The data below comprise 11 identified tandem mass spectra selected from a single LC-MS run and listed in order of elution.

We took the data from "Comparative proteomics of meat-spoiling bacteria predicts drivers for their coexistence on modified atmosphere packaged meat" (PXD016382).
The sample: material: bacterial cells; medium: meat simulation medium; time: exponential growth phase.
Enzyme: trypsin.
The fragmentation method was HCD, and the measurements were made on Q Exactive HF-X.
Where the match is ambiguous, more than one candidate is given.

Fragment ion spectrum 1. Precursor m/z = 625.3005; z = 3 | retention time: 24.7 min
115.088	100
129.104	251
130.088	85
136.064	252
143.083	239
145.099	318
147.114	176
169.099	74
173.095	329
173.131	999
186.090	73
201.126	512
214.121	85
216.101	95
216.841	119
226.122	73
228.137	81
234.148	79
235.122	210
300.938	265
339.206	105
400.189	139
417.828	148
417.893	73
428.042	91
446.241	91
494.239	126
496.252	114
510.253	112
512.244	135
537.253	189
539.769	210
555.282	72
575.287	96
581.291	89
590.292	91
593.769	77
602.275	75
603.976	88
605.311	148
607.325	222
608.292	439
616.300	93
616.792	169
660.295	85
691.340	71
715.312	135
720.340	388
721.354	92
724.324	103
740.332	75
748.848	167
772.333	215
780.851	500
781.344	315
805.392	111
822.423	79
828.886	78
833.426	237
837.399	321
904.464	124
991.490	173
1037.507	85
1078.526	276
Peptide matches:
- SLINQDDKTM[Oxidation]HENANK (strong, 90%)
Interpreted peaks:
129.10: y1-H2O
130.09: y1-NH3
147.11: y1
173.13: a2
201.13: b2
446.24: y4
575.29: y5
593.77: y10-NH3^2+
602.28: y10^2+
715.31: y12-NH3^2+
748.85: y13-CH4SO^2+
772.33: y13-NH3^2+
780.85: y13^2+
805.39: y14-CH4SO^2+
828.89: y14-NH3^2+
837.40: y14^2+
Probable co-eluting peptide: TASSAIDHAYSK [z=2] - b2 173.10, y2 234.15, y5 605.31, y6 720.34, y7 833.43, y8 904.46, y9 991.49, y10 1078.53

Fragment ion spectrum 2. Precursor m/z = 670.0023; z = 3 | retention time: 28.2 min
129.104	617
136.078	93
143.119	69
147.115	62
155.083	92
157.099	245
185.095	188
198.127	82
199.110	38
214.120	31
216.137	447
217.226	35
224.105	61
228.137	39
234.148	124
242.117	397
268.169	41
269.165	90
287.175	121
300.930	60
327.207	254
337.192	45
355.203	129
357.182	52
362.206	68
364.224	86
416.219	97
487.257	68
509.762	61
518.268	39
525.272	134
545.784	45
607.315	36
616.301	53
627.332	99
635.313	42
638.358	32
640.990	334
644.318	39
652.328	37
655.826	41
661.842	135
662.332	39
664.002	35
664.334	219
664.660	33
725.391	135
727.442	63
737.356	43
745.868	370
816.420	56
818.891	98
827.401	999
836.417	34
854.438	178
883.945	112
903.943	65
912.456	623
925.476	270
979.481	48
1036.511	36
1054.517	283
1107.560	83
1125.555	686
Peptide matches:
- SPGIYYNQENDKNGRPR (strong, 90%)
Interpreted peaks:
136.08: imm Y
155.08: internal PG
157.10: a2
185.10: b2
214.12: a3
224.11: b3-H2O
242.12: b3
268.17: internal PGI
327.21: a4
337.19: b4-H2O
355.20: b4
364.22: y6^2+
518.27: b5
607.32: y10^2+
640.99: y16^3+
655.83: y11-NH3^2+
664.00: p-H2O^3+
664.33: y11^2+
727.44: y6
737.36: y12-NH3^2+
745.87: y12^2+
818.89: y13-NH3^2+
827.40: y13^2+
883.95: y14^2+
903.94: y15-NH3^2+
912.46: y15^2+
Probable co-eluting peptide: SKAEAESLYQSK [z=2] - y1 147.12, b2 216.14, y2 234.15, b3 287.18, y3 362.21, b4 416.22, b5 487.26, y4 525.27, b6 616.30, y5 638.36, y6 725.39, b8 816.42, y7 854.44, y8 925.48, b9 979.48, y9 1054.52, y10 1125.56

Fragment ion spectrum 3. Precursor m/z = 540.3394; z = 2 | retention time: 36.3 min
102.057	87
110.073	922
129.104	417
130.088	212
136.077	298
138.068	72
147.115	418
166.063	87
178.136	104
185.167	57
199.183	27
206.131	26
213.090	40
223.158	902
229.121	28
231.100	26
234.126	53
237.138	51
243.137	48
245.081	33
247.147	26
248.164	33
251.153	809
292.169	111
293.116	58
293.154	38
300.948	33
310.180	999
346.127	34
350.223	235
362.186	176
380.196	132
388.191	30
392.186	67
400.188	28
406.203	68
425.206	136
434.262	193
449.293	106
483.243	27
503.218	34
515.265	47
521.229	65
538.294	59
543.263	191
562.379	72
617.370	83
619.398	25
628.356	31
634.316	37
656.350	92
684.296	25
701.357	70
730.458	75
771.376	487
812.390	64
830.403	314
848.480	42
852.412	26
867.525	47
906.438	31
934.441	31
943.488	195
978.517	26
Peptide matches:
- IVHLGQIATK (very strong, 99%)
Interpreted peaks:
110.07: imm H
129.10: y1-H2O
130.09: y1-NH3
147.12: y1
185.17: a2
248.16: y2
350.22: b3
434.26: y8^2+
617.37: y6
730.46: y7

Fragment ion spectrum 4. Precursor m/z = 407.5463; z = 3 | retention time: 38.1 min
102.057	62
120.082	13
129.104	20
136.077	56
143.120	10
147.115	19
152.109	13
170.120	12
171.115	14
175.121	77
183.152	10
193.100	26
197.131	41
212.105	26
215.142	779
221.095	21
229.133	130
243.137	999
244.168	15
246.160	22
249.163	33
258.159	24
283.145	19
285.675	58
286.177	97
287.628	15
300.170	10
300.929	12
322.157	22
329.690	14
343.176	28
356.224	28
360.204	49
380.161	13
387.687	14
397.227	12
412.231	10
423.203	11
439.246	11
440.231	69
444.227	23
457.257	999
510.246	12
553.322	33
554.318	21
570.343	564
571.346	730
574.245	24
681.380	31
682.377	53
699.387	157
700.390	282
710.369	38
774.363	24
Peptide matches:
- LGYISIHDM[Oxidation]R (strong, 90%)
Interpreted peaks:
136.08: imm Y
143.12: a2
171.12: b2
175.12: y1
258.16: y2-CH4SO
287.63: y4^2+
322.16: y2
387.69: y6^2+
412.23: y7-CH4SO^2+
444.23: y7^2+
510.25: y4-CH4SO
574.25: y4
710.37: y6-CH4SO
774.36: y6
Probable co-eluting peptide: LELPNAR [z=2] - b2 243.14, y2 246.16, b3 356.22, y3 360.20, y4 457.26, y5 570.34, y6 699.39

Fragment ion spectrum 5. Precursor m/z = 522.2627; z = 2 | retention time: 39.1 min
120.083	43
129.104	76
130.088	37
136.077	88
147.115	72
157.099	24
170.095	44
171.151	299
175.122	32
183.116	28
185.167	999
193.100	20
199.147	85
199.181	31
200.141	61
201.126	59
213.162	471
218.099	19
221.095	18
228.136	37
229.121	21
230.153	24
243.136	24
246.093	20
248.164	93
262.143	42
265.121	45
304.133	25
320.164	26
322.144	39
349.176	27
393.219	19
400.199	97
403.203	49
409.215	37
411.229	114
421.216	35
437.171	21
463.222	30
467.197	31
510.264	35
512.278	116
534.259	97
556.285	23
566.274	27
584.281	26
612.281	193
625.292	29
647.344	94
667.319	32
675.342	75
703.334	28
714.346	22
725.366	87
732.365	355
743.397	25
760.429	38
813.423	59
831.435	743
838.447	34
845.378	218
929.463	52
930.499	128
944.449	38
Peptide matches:
- VVGYDTFDK (very strong, 99%)
Interpreted peaks:
120.08: imm F
129.10: y1-H2O
130.09: y1-NH3
136.08: imm Y
147.12: y1
171.15: a2
199.15: b2
262.14: y2
409.22: y3
510.26: y4
534.26: b5
625.29: y5
845.38: y7
944.45: y8

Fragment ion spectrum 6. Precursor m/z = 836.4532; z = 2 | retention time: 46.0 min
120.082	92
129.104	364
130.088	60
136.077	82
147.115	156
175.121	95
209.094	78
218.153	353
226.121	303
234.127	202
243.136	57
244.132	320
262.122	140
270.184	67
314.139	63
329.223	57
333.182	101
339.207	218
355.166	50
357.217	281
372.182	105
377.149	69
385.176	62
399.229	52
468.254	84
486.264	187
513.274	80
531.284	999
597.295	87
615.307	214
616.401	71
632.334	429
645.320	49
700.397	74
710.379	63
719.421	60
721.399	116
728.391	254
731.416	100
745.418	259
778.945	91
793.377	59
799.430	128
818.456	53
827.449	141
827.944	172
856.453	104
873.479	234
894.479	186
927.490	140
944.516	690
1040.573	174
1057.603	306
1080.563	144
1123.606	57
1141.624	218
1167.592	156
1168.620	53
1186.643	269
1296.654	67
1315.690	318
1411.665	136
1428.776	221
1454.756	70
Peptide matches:
- DKLEEIAQLTPTDAK (very strong, 99%)
Interpreted peaks:
129.10: y1-H2O
130.09: y1-NH3
147.12: y1
218.15: y2
226.12: b2-H2O
243.14: internal LE
244.13: b2
314.14: internal PTD
329.22: a3
333.18: y3
339.21: b3-H2O
357.22: b3
372.18: internal LEE
385.18: internal PTDA
468.25: b4-H2O
486.26: b4
513.27: y5-H2O
531.28: y5
597.30: b5-H2O
615.31: b5
632.33: y6
700.40: a6
710.38: b6-H2O
728.39: b6
745.42: y7
778.95: y14^2+
799.43: b7
827.45: p-H2O^2+
827.94: p-NH3^2+
856.45: y8-NH3
873.48: y8
927.49: b8
944.52: y9
1040.57: b9
1057.60: y10
1123.61: b10-H2O
1141.62: b10
1186.64: y11
1315.69: y12
1428.78: y13
1454.76: b13

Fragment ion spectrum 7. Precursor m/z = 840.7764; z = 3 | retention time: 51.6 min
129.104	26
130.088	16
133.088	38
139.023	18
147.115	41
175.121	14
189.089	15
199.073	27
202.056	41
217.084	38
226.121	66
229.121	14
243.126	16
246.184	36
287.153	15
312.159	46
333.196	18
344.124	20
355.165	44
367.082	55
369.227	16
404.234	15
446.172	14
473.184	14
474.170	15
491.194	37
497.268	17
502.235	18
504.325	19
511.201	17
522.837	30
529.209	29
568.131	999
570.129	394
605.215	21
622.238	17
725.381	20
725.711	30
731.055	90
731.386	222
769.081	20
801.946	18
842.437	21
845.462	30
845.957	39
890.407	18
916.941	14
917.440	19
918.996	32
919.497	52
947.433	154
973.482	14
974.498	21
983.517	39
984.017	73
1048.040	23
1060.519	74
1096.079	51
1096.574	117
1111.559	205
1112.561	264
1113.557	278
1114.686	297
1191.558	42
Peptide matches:
- DTLPQEFSGNNTGDYRVPAVIVK (strong, 90%)
Interpreted peaks:
129.10: y1-H2O
130.09: y1-NH3
147.12: y1
189.09: a2
199.07: b2-H2O
217.08: b2
246.18: y2
312.16: b3-H2O
522.84: y9^2+
731.06: y20^3+
731.39: y20^3+ 13C
801.95: y15^2+
845.46: y16^2+
845.96: y16^2+ 13C
919.00: y17^2+
919.50: y17^2+ 13C
983.52: y18^2+
984.02: y18^2+ 13C
1096.08: y20^2+
1096.57: y20^2+ 13C
Probable co-eluting peptide: NGGNFMIGGDDAQAWK [z=2] - y2 333.20, y3 404.23, y8 890.41, y9 947.43, y10 1060.52, y11 1191.56

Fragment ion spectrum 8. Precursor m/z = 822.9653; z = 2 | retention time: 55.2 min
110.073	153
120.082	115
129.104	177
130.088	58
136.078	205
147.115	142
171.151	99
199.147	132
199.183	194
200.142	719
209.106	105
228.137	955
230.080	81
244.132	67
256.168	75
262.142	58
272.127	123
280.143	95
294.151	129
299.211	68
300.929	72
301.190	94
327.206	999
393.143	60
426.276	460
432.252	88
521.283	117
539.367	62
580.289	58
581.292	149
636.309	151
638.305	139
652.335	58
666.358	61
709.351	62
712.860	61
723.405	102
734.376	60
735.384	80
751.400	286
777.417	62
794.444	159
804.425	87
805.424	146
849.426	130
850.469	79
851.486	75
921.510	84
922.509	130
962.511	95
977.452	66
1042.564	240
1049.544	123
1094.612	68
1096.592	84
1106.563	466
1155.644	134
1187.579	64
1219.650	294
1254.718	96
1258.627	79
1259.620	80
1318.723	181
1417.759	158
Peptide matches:
- NIVVLGSLNVDNIM[Oxidation]K (very strong, 99%)
Interpreted peaks:
129.10: y1-H2O
130.09: y1-NH3
147.12: y1
171.15: internal VV-CO
199.15: internal VV
200.14: a2
228.14: b2
230.08: internal DN
294.15: y2
299.21: a3
327.21: b3
426.28: b4
521.28: y4
539.37: b5
636.31: y5
735.38: y6
849.43: y7
962.51: y8
1042.56: y10-CH4SO
1049.54: y9
1106.56: y10
1155.64: y11-CH4SO
1219.65: y11
1254.72: y12-CH4SO
1318.72: y12

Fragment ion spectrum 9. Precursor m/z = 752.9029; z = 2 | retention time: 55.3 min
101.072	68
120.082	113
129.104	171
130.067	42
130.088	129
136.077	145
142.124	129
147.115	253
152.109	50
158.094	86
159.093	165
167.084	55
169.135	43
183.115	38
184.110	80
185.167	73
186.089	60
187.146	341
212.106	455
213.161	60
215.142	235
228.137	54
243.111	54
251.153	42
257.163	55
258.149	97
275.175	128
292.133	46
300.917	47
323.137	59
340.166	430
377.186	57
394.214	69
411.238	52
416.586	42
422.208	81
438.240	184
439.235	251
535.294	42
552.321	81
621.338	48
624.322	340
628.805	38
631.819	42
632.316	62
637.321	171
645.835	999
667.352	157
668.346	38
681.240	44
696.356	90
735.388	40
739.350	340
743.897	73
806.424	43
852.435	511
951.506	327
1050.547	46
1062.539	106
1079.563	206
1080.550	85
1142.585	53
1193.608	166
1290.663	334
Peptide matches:
- LTPNQVLDWYQK (very strong, 99%)
Interpreted peaks:
101.07: imm Q
129.10: y1-H2O
130.09: y1-NH3
136.08: imm Y
147.12: y1
159.09: imm W
184.11: internal PN-CO
185.17: internal VL-CO
187.15: a2
212.11: internal PN
213.16: internal VL
215.14: b2
228.14: internal QV
243.11: internal NQ
257.16: y2-H2O
258.15: y2-NH3
275.18: y2
292.13: internal YQ
340.17: internal PNQ
438.24: y3
439.24: internal PNQV
552.32: internal PNQVL
624.32: y4
637.32: y10-NH3^2+
645.84: y10^2+
667.35: internal PNQVLD
696.36: y11^2+
739.35: y5
743.90: p-H2O^2+
852.44: y6
951.51: y7
1050.55: b9-NH3
1062.54: y8-NH3
1079.56: y8
1193.61: y9
1290.66: y10

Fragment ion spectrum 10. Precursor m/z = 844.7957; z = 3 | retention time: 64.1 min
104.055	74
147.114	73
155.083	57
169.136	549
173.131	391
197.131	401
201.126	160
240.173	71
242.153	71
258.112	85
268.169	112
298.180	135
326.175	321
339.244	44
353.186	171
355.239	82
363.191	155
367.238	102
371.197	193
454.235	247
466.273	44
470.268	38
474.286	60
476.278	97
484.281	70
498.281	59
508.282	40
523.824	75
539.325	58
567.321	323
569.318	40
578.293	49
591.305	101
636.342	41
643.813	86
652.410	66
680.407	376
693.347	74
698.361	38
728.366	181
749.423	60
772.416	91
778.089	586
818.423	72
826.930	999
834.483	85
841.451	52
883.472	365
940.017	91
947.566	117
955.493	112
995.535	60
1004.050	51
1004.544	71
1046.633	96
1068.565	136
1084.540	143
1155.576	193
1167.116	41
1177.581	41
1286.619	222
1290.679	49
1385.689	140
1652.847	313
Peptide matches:
- SLPVEQLLPGIVMAENIHDISEK (very strong, 99%)
Interpreted peaks:
104.06: imm M
147.11: y1
155.08: internal PG
169.14: internal PV-CO
173.13: a2
197.13: internal PV
201.13: b2
242.15: internal QL
258.11: internal EQ
268.17: internal LPG
298.18: b3
326.18: internal PVE
353.19: internal EQL-H2O
355.24: internal QLL
363.19: y3
367.24: internal PGIV
371.20: internal EQL
454.24: internal PVEQ
470.27: internal VEQL
476.28: y4
484.28: internal EQLL
498.28: internal PGIVM
508.28: b5-H2O
567.32: internal PVEQL
569.32: internal PGIVMA
578.29: y10^2+
591.31: y5
636.34: b6-H2O
643.81: y11^2+
680.41: internal PVEQLL
693.35: y12^2+
728.37: y6
749.42: b7-H2O
778.09: y21^3+
818.42: y15-NH3^2+
826.93: y15^2+
841.45: y7
883.47: y16^2+
940.02: y17^2+
955.49: y8
995.54: y18-NH3^2+
1004.05: y18^2+
1004.54: y18^2+ 13C
1068.57: y19^2+
1084.54: y9
1155.58: y10
1286.62: y11
1385.69: y12
1652.85: y15

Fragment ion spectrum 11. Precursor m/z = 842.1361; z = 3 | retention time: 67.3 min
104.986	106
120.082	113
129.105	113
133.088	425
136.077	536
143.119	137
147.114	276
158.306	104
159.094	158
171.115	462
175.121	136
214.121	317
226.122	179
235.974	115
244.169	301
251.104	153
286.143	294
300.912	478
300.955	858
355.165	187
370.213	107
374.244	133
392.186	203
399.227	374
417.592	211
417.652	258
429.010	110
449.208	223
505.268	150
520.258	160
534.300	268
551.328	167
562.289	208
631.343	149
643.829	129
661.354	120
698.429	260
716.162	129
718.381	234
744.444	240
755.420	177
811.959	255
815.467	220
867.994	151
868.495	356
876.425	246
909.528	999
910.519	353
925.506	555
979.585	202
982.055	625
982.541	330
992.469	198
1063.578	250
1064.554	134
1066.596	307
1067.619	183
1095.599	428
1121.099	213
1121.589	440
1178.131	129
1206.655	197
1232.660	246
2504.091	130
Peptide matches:
- LGLDYLDLYLIHWPNPAGVQVK (very strong, 99%)
Interpreted peaks:
129.11: y1-H2O
136.08: imm Y
143.12: a2
147.11: y1
159.09: imm W
171.12: b2
226.12: internal PAG
286.14: internal GLD
374.24: y3
392.19: internal LDY
399.23: b4
449.21: internal GLDY
505.27: internal LDYL
534.30: a5
562.29: b5
698.43: y7
867.99: y15^2+
909.53: y9
925.51: y16^2+
982.06: y17^2+
1063.58: y18^2+
1095.60: y10
1121.10: y19^2+
1232.66: y11